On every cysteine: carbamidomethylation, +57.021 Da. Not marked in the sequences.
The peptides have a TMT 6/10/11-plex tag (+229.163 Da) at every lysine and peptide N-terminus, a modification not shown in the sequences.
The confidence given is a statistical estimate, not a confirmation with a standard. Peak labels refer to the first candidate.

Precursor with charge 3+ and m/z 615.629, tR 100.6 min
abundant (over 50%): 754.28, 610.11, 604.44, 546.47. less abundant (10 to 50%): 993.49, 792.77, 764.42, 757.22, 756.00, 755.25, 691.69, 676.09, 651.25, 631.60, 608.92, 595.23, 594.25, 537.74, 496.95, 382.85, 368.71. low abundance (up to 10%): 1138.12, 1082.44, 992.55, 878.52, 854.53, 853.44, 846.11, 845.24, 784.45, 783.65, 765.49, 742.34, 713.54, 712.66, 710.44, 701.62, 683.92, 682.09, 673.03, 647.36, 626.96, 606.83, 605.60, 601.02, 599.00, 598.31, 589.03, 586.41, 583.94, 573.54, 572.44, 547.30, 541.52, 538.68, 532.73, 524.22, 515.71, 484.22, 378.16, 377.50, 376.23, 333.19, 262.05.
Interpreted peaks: 262.05 [y2], 333.19 [y3], 594.25 [y5], 754.28 [y6], 853.44 [y7], 484.22 [y8(2+)], 651.25 [b3], 764.42 [b4], 382.85 [b4(2+)], 878.52 [b5], 992.55 [b6], 496.95 [b6(2+)], 546.47 [b7(2+)], 792.77 [b11(2+)], 368.71 [y6-18(2+)], 532.73 [y9-17(2+) or y9-18(2+)], 537.74 [b7-18(2+) or b7-17(2+)], 765.49 [b4+i]
Best match: FCNINNVCNFASR
ID confidence: confident
Molecular formula: C75[13C]4H122N23[15N]O23S2
Calculated monoisotopic mass: 1843.8661 Da
Matched intensity: 40%
Observed mass: 1843.865 Da
Cleavage: one end was not made by the enzyme
Residues whose order the peaks leave open: F1-N3, N9-F10, S12-R13

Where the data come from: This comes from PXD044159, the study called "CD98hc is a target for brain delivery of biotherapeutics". Origin (species): Homo sapiens. The study engineers an Fc-based transport vehicle binding CD98hc (SLC3A2) to carry antibodies across the blood-brain barrier, and characterises its kinetics and biodistribution in knock-in mice and cynomolgus monkeys. These runs are TMT-multiplexed proteomics of isolated brain vessels (capillaries), likely used to profile membrane transporter targets such as CD98hc at the blood-brain barrier. The runs are two TMT sets, each split into 8 high-pH fractions. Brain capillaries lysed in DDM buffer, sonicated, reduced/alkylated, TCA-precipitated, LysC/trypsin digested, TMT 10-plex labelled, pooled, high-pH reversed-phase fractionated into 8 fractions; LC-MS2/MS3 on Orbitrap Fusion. Digestion: trypsin. Acquired on Orbitrap Fusion with CID. The fragment scans are low resolution (about ±0.5 m/z).